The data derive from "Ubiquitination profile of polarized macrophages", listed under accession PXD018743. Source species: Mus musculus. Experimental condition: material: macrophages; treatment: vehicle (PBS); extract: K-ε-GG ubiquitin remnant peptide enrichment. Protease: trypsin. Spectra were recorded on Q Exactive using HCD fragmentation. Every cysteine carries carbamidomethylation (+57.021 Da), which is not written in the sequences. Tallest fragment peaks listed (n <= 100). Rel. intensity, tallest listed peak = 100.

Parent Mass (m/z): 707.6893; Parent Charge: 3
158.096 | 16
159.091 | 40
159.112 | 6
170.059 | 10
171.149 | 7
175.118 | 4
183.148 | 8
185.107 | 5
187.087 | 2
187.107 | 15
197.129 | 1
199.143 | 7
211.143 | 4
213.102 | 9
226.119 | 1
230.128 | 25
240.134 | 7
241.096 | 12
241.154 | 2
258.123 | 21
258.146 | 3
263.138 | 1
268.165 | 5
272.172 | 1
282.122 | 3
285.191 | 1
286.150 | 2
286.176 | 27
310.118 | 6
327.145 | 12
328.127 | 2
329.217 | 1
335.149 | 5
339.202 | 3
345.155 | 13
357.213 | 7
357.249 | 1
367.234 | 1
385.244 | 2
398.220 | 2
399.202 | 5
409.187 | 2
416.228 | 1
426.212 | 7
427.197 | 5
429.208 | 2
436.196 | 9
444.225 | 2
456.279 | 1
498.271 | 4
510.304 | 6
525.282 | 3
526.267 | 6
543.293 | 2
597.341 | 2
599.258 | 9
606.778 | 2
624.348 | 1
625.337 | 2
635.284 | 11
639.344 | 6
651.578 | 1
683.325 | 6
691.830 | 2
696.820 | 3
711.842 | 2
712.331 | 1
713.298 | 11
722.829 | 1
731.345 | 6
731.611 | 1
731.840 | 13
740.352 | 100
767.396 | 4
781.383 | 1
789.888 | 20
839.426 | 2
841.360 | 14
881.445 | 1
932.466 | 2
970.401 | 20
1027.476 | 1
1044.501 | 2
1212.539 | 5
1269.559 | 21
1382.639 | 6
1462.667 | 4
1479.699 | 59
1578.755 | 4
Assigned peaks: 175.118 -> y1 +R, 335.149 -> y2 +C, 436.196 -> y3 +T, 599.258 -> y4 +Y, 713.298 -> y5 +N, 841.360 -> y6 +Q, 970.401 -> y7 +E, 1212.539 -> y8 +K[GG], 606.778 -> y8²⁺, 1269.559 -> y9 +G, 635.284 -> y9²⁺, 1382.639 -> y10 +L, 691.830 -> y10²⁺, 1479.699 -> y11 +P, 740.352 -> y11²⁺, 1578.755 -> y12 +V, 789.888 -> y12²⁺, 839.426 -> y13²⁺ +V, 932.466 -> y15²⁺ +SV, 258.123 -> b2 +WA, 345.155 -> b3 +S, 444.225 -> b4 +V, 543.293 -> b5 +V, 1462.667 -> y11-NH3, 731.345 -> y11-H2O²⁺, 731.840 -> y11-NH3²⁺, 327.145 -> b3-H2O, 426.212 -> b4-H2O, 525.282 -> b5-H2O, 624.348 -> b6-H2O, 230.128 -> a2, 416.228 -> a4, 159.112 -> int. SV-CO, 171.149 -> int. VV-CO, 183.148 -> int. PL-CO, 187.107 -> int. SV, 197.129 -> int. VP, 199.143 -> int. VV, 211.143 -> int. PL, 240.134 -> int. ASV-H2O, 258.146 -> int. ASV, 268.165 -> int. PLG, 286.176 -> int. SVV, 357.213 -> int. ASVV, 367.234 -> int. VPLG, 385.244 -> int. SVVV, 429.208 -> int. GK[GG]E, 510.304 -> int. PLGK[GG], 639.344 -> int. PLGK[GG]E, 159.091 -> imm. W
Shortlist:
* WASVVVPLGK[GG]EQNYTCR	0.99
Mods: a diglycine remnant of ubiquitin on K10
Chemical formula: C93H145N27O28S
Precursor error: -0.6 ppm
Matched intensity: 81%
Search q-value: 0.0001